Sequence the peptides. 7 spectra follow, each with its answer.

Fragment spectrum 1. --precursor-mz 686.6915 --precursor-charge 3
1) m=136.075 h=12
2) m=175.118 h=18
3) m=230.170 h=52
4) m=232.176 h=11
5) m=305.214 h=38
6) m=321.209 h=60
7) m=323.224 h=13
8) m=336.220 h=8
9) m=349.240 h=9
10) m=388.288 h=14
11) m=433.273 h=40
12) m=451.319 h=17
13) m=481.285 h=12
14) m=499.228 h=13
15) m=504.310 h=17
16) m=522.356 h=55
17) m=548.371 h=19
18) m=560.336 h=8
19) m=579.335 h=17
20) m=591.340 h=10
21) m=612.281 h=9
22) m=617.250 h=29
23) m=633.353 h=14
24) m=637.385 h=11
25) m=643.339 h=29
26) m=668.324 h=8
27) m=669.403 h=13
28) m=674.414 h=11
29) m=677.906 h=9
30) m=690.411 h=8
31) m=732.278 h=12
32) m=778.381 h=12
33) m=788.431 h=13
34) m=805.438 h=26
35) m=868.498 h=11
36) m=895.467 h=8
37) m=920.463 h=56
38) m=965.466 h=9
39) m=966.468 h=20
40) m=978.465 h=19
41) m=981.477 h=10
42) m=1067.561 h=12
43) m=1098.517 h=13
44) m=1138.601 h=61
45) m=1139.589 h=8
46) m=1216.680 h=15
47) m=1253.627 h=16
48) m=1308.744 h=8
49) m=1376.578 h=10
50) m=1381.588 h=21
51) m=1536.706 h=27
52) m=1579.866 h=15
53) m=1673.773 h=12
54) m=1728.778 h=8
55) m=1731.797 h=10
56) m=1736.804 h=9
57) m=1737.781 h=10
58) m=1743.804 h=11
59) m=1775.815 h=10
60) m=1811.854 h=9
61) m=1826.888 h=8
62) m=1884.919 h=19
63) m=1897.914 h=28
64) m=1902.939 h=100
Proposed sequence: (+304.21)-QASVDDSREEDK(+304.21)A
Confidence in the match: high
Lower-ranked matches: nothing close
Chemical formula: C72[13C]14H142N20[15N]4O33 | Bonds covered: 9 of 12 | Source protein: Protein phosphatase Slingshot homolog 3 (Ssh3, Q8K330) | Position in protein: 637-649 | Observed mass: 2057.053 Da
Ion assignments: 522.356 y2; 637.385 y3; 895.467 y5; 1138.601 y7; 1253.627 y8; 433.273 b1; 504.310 b2; 591.340 b3; 690.411 b4; 805.438 b5; 920.463 b6; 1536.706 b11; 305.214 intact tag

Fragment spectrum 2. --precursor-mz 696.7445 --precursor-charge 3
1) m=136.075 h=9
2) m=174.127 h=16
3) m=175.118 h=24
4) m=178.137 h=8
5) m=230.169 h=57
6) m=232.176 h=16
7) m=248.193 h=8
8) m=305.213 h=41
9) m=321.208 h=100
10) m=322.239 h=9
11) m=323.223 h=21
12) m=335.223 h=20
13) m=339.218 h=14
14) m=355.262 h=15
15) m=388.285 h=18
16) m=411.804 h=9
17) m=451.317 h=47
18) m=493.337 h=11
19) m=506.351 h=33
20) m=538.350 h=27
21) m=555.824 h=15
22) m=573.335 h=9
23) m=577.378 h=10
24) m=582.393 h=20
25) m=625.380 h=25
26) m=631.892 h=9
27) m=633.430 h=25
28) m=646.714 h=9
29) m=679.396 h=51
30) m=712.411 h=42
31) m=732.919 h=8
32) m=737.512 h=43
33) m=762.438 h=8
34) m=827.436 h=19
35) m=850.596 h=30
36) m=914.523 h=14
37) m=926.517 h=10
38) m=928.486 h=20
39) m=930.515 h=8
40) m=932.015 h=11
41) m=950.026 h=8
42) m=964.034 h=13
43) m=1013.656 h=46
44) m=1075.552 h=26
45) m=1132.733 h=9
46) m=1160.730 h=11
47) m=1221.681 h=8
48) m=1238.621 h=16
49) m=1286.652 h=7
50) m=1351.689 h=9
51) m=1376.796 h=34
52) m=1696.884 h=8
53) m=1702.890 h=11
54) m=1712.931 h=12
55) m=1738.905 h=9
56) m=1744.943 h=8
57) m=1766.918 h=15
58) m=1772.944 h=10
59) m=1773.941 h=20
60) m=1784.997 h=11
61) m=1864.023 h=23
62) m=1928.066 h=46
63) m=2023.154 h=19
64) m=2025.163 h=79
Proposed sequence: (+304.21)-K(+304.21)IYFTDSSSK(+304.21)
Confidence in the match: high
Lower-ranked matches: nothing close
Chemical formula: C77[13C]21H157N15[15N]6O27 | Bonds covered: 9 of 9 | Source protein: Adipocyte plasma membrane-associated protein (Apmap, Q9D7N9) | Position in protein: 210-219 | Observed mass: 2087.212 Da
Ion assignments: 451.317 y1; 538.350 y2; 625.380 y3; 712.411 y4; 827.436 y5; 928.486 y6; 1075.552 y7; 1238.621 y8; 1351.689 y9; 737.512 b1; 850.596 b2; 1013.656 b3; 1160.730 b4; 1376.796 b6; 1132.733 a4; 136.075 imm(Y); 305.213 intact tag

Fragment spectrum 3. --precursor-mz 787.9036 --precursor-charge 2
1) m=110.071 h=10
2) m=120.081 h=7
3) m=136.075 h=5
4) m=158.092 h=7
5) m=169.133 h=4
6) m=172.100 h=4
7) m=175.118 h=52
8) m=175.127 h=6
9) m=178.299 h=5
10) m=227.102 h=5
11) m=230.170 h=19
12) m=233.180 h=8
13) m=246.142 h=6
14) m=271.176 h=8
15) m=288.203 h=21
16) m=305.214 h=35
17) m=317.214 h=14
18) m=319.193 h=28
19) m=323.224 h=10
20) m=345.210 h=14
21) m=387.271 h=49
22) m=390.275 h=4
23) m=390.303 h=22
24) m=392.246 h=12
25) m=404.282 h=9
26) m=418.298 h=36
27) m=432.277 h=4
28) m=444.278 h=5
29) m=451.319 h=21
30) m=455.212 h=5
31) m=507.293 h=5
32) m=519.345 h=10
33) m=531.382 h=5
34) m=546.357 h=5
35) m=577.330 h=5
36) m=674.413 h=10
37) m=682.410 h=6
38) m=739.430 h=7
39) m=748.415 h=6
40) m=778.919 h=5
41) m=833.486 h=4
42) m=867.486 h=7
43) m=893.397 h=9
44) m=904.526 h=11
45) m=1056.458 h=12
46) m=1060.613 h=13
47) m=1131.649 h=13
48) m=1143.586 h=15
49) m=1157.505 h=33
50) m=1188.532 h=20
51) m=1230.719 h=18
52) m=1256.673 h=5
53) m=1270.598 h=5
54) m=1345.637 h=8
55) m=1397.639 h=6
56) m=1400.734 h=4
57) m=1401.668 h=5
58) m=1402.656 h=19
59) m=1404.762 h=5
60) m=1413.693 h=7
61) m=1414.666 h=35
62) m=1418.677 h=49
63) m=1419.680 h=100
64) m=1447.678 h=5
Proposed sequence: [+304.2071]-ITYGQC[+45.9877]GDVLR
Confidence in the match: fairly high
Lower-ranked matches: nothing close
Observed mass: 1573.793 Da
Ion assignments: 175.118 y1; 288.203 y2; 387.271 y3; 893.397 y8; 1056.458 y9; 1157.505 y10; 418.298 b1; 519.345 b2; 682.410 b3; 739.430 b4; 867.486 b5; 1188.532 b8; 158.092 y1-NH3; 271.176 y2-NH3; 390.303 a1; 136.075 imm(Y); 305.214 intact tag

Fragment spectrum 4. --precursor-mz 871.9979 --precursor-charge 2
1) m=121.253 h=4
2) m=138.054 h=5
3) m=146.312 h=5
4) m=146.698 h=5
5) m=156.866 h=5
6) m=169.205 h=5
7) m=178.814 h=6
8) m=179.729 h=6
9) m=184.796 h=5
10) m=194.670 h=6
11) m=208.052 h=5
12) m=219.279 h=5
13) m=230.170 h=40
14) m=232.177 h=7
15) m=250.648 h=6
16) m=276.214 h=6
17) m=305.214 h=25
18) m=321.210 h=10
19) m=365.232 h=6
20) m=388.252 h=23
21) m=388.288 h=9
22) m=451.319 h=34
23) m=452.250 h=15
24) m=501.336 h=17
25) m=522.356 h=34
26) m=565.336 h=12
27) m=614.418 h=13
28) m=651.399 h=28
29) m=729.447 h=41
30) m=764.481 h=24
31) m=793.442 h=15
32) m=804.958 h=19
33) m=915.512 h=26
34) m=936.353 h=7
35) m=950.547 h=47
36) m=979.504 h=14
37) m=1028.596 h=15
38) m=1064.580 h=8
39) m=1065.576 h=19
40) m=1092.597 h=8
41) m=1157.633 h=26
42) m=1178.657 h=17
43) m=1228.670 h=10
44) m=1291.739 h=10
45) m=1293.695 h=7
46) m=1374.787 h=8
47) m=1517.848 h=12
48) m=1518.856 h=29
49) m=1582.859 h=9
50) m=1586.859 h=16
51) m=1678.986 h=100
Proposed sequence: (+304.21)-M(+15.99)LLDGEIEAK(+304.21)
Confidence in the match: high
Lower-ranked matches: nothing close
Chemical formula: C64[13C]14H133N13[15N]4O24S | Bonds covered: 8 of 9 | Source protein: Alpha-aminoadipic semialdehyde synthase, mitochondrial (Aass, Q99K67) | Position in protein: 884-893 | Observed mass: 1741.981 Da
Ion assignments: 451.319 y1; 522.356 y2; 651.399 y3; 764.481 y4; 950.547 y6; 1065.576 y7; 1178.657 y8; 1291.739 y9; 452.250 b1; 565.336 b2; 793.442 b4; 979.504 b6; 1092.597 b7; 501.336 b2-CH4SO; 614.418 b3-CH4SO; 729.447 b4-CH4SO; 915.512 b6-CH4SO; 1028.596 b7-CH4SO; 1157.633 b8-CH4SO; 1228.670 b9-CH4SO; 305.214 intact tag

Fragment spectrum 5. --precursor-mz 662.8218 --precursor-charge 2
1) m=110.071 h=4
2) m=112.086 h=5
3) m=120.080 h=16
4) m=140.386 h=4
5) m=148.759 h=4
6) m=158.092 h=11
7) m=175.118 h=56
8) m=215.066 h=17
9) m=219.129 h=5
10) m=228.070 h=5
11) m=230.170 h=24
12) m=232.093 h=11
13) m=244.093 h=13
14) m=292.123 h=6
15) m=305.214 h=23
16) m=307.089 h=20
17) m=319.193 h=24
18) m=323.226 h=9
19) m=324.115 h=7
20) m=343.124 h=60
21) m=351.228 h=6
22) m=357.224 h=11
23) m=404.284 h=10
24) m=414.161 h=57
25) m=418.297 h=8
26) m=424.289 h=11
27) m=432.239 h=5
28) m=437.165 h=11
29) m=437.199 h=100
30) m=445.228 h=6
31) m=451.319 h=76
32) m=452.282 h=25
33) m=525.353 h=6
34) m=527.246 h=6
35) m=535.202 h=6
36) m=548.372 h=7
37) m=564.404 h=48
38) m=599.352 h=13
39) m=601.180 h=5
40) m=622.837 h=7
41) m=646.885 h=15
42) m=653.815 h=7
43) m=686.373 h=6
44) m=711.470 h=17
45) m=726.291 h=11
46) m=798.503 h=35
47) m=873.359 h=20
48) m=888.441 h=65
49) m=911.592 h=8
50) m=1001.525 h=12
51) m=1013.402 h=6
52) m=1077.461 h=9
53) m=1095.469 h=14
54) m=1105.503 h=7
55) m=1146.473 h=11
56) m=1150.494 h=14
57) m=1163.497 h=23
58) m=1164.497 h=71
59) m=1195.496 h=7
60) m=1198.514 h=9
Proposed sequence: [+304.2071]-FFSSDIC[+45.9877]R
Confidence in the match: fairly high
Lower-ranked matches: nothing close
Source protein: Platelet glycoprotein 4 (Cd36, Q08857) | Position in protein: 266-273 | Observed mass: 1323.629 Da
Ion assignments: 175.118 y1; 324.115 y2; 437.199 y3; 726.291 y6; 873.359 y7; 452.282 b1; 599.352 b2; 888.441 b5; 1001.525 b6; 158.092 y1-NH3; 307.089 y2-NH3; 535.202 y4-NH3; 424.289 a1; 653.815 precursor-H2O^2; 437.165 FSSD internal; 112.086 imm(R-NH3); 120.080 imm(F); 305.214 intact tag

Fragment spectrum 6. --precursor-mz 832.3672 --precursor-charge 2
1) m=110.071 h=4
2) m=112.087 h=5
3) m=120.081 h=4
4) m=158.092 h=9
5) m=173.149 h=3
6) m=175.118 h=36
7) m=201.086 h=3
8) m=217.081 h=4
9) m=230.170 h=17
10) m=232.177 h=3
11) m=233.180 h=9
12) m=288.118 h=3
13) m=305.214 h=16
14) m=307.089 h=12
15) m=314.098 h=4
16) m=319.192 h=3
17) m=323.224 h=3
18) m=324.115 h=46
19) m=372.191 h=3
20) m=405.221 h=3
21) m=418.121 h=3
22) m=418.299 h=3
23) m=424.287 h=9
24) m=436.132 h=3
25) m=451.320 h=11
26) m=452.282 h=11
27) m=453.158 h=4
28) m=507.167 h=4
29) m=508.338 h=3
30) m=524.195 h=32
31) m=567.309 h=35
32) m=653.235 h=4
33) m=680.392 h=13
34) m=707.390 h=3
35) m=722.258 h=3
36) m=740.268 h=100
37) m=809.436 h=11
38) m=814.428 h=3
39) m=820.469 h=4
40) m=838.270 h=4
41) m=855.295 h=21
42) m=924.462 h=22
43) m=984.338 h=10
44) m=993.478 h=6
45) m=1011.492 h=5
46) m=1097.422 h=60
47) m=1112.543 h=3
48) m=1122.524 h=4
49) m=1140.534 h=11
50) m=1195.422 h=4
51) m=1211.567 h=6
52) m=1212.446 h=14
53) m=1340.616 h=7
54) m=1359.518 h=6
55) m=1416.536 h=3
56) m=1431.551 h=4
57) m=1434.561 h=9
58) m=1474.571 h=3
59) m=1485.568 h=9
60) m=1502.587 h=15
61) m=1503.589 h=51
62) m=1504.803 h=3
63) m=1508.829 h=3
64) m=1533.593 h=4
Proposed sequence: [+304.2071]-FDIEDSEAEC[+45.9877]R
Confidence in the match: fairly high
Lower-ranked matches: nothing close
Source protein: Microtubule-actin cross-linking factor 1, isoforms 1/2/3/4 (Macf1, Q9QXZ0) | Position in protein: 5138-5148 | Observed mass: 1662.720 Da
Ion assignments: 175.118 y1; 324.115 y2; 453.158 y3; 524.195 y4; 653.235 y5; 740.268 y6; 855.295 y7; 984.338 y8; 1097.422 y9; 1212.446 y10; 452.282 b1; 567.309 b2; 680.392 b3; 809.436 b4; 924.462 b5; 1011.492 b6; 1140.534 b7; 1211.567 b8; 1340.616 b9; 158.092 y1-NH3; 307.089 y2-NH3; 436.132 y3-NH3; 507.167 y4-NH3; 722.258 y6-H2O; 838.270 y7-NH3; 1195.422 y10-NH3; 993.478 b6-H2O; 1122.524 b7-H2O; 424.287 a1; 1112.543 a7; 201.086 EA internal; 217.081 SE internal; 288.118 SEA internal; 112.087 imm(R-NH3); 120.081 imm(F); 305.214 intact tag

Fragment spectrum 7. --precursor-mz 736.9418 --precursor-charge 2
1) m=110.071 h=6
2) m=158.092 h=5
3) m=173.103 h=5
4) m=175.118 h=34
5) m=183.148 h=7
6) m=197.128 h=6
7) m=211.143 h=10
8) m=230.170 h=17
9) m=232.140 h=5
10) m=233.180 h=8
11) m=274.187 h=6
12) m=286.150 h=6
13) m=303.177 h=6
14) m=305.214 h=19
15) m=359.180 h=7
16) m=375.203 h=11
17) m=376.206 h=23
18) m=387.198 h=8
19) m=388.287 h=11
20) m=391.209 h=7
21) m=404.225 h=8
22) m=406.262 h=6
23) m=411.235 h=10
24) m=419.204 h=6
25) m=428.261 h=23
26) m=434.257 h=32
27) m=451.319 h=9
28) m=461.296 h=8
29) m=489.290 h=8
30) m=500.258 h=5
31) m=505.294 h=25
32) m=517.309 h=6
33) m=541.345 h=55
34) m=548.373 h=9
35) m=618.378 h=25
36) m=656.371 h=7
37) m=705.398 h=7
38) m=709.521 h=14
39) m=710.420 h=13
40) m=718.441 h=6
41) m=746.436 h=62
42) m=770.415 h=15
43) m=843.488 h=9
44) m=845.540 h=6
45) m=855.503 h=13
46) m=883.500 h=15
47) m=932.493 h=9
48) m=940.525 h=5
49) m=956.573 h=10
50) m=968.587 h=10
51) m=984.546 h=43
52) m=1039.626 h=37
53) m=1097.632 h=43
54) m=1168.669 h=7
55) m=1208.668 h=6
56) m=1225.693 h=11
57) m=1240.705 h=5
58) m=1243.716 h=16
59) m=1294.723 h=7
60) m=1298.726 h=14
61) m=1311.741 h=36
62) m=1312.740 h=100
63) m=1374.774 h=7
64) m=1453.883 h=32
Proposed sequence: (+304.21)-EALQPLLTQR
Confidence in the match: high
Lower-ranked matches: nothing close
Chemical formula: C59[13C]7H114N16[15N]2O19 | Bonds covered: 9 of 9 | Source protein: Dedicator of cytokinesis protein 6 (Dock6, Q8VDR9) | Position in protein: 2045-2054 | Observed mass: 1471.869 Da
Ion assignments: 175.118 y1; 303.177 y2; 404.225 y3; 517.309 y4; 855.503 y7; 968.587 y8; 1039.626 y9; 434.257 b1; 505.294 b2; 618.378 b3; 746.436 b4; 843.488 b5; 956.573 b6; 158.092 y1-NH3; 286.150 y2-NH3; 387.198 y3-NH3; 710.420 y6-NH3; 406.262 a1; 718.441 a4; 305.214 intact tag

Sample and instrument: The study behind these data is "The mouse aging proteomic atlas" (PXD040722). Sample origin: Mus musculus. The digest was prepared with trypsin. The mass spectrometer was Orbitrap Fusion Lumos.